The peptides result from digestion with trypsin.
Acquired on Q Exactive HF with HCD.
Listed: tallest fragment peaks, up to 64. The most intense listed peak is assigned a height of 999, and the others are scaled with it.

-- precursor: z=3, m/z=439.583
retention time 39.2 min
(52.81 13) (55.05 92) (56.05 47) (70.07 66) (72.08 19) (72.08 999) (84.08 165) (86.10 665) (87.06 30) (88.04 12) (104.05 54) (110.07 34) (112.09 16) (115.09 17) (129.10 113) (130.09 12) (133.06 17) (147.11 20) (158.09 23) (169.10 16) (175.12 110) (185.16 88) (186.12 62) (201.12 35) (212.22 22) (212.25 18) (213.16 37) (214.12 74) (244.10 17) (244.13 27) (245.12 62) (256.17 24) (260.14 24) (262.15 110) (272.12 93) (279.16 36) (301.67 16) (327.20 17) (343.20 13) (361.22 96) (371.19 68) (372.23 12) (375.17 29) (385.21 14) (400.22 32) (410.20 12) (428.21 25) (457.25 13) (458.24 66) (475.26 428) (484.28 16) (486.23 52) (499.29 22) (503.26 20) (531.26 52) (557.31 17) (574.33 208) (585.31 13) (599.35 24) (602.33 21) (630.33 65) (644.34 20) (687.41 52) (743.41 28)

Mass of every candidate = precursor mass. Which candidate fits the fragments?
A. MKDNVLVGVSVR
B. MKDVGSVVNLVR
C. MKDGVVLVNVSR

Answer: C
b and y ions with a match: 4 for A, 4 for B and 11 for C.

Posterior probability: 99%
Interpreted peaks: 175.12 y1; 262.15 y2; 361.22 y3; 475.26 y4; 574.33 y5; 687.41 y6; 260.14 b2; 375.17 b3; 531.26 b5; 630.33 b6; 743.41 b7; 158.09 y1-NH3; 245.12 y2-NH3; 457.25 y4-H2O; 458.24 y4-NH3; 557.31 y5-NH3; 279.16 y5-NH3(2+); 503.26 a5; 602.33 a6; 185.16 internal VL-CO; 186.12 internal VN-CO; 213.16 internal VL; 214.12 internal VN; 244.13 internal KD; 256.17 internal GVV; 272.12 internal DGV; 327.20 internal LVN; 371.19 internal DGVV; 400.22 internal KDGV; 72.08 imm(V); 84.08 imm(K-NH3); 86.10 imm(L/I); 87.06 imm(N); 88.04 imm(D); 104.05 imm(M); 112.09 imm(R-NH3)